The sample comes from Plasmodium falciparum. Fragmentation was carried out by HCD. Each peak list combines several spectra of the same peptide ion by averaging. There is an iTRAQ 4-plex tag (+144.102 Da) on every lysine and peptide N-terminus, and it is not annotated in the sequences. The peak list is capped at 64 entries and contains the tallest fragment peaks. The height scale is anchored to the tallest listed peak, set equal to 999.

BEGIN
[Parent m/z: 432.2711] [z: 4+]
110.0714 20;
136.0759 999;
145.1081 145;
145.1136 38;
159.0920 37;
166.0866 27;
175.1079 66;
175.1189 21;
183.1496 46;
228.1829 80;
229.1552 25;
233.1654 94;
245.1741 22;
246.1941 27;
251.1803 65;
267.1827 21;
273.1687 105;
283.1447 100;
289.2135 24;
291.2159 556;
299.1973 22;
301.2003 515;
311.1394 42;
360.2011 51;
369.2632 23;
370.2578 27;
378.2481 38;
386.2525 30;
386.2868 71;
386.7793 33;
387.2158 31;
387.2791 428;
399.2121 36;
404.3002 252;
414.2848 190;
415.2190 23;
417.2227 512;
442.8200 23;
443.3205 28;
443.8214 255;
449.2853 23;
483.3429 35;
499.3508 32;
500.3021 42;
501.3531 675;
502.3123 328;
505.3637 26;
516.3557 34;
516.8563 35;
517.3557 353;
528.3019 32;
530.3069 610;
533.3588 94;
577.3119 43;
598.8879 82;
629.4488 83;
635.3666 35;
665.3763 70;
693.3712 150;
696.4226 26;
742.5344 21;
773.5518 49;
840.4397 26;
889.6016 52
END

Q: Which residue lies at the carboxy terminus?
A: That is lysine (K).

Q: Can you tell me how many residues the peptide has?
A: Length: 11 residues.

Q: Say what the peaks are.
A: y1 at 291.2159 | y2 at 404.3002 | y3 at 501.3531 | y3(2+) at 251.1803 | y4 at 773.5518 | y4(2+) at 387.2791 | y5(2+) at 443.8214 | y6(2+) at 517.3557 | y7(2+) at 598.8879 | b1 at 273.1687 | b2 at 360.2011 | b3 at 417.2227 | b4 at 530.3069 | b5 at 693.3712 | b6 at 840.4397 | y2-H2O at 386.2868 | y3-H2O at 483.3429 | b3-H2O at 399.2121 | a1 at 245.1741 | a4 at 502.3123 | a5 at 665.3763 | int. YF-CO at 283.1447 | int. YF at 311.1394 | int. KP at 370.2578 | int. FIK at 533.3588 | int. YFIK at 696.4226 | imm(Y) at 136.0759 | tag ion at 145.1081

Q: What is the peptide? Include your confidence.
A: QSGLYFIKPLK
Probability correct: 99%

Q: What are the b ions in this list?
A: b1, b2, b3, b4, b5 and b6.

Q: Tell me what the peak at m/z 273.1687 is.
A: At m/z 273.1687 the ion is b1, which denotes the first residue (Q), charge 1+.

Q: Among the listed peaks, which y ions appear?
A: y1, y2, y3, y4, y5, y6 and y7.